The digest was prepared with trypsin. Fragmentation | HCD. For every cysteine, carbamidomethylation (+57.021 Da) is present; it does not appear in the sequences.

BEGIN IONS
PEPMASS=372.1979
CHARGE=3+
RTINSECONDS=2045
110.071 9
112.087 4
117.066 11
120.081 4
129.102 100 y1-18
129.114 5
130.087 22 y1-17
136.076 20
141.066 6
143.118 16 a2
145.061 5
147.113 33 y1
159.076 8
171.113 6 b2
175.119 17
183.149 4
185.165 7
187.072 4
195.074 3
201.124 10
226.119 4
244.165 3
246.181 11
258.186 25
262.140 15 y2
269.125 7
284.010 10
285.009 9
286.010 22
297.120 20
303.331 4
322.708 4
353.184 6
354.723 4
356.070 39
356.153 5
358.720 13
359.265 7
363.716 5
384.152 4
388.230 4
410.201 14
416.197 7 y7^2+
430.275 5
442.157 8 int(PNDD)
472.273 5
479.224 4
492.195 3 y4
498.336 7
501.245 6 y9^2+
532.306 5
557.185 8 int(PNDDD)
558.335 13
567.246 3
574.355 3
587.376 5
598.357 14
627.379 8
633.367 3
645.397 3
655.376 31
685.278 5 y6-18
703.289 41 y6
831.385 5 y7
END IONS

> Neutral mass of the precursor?
From (m/z − 1.00728) × 3 we get 1113.572 Da.

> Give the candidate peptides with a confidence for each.
IGLKPNDDDK (99%)